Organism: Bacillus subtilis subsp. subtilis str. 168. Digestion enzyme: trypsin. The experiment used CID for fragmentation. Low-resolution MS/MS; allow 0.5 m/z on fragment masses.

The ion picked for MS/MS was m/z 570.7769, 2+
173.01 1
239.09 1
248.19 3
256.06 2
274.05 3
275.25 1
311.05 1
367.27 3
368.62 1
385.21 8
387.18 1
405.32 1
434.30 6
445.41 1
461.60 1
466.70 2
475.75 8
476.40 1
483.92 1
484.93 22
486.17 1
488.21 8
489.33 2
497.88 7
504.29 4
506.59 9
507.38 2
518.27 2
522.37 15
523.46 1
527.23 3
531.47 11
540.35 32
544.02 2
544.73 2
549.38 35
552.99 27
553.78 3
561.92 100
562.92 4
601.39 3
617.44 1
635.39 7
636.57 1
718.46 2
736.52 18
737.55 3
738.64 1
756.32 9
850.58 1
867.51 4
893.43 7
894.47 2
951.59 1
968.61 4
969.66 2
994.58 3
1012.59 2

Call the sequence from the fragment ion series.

With m/z 570.7769 and charge 2+, the precursor has a neutral mass of 1139.539 Da.

Take water plus a proton (19.018) as the start and read the y series from the C-terminus:
y2 248.19: +229.17 = maybe D + N, or K/Q + T; order not shown
y3 385.21: +137.02 = H
y4 522.37: +137.16 = H
y5 635.39: +113.02 = L/I
y6 736.52: +101.13 = T
y7 867.51: +130.99 = M
y8 968.61: +101.10 = T
The gap from the last y ion to the whole peptide (MH+) is 171.94, which corresponds to maybe A + T, or D + G; order not shown

b fragments, read from the N-terminus, starting with one proton (1.007):
b2 274.05: +273.04 = maybe C(+57.02) + L/I, or S + W; order not shown
b(n) 756.32: +482.27 = an unassigned stretch
b(n) 893.43: +137.11 = H
b(n) 994.58: +101.15 = T
Gap from the last b ion to MH+ - H2O: 127.96 = K/Q

These singly charged ions give only part of the sequence: [gap 171.94]TMTLHHT(K/Q). Each L may be isoleucine.

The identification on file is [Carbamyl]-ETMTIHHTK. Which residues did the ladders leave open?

[Carbamyl]-E weighs 172.048, for the gap of 171.94.
Peptide mass: 1139.539 Da (calculated).

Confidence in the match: 90%
Annotation:
248.19,y2
385.21,y3
522.37,y4
635.39,y5
736.52,y6
867.51,y7
434.30,y7++
968.61,y8
484.93,y8++
274.05,b2
756.32,b6
893.43,b7
994.58,b8
367.27,y3-H2O
504.29,y4-H2O
718.46,y6-H2O
475.75,y8-H2O++
488.21,b4-H2O
601.39,b5-H2O
561.92,p-H2O++
489.33,b4-H2O 13C
523.46,y4 13C
636.57,y5 13C
737.55,y6 13C
894.47,b7 13C
969.66,y8 13C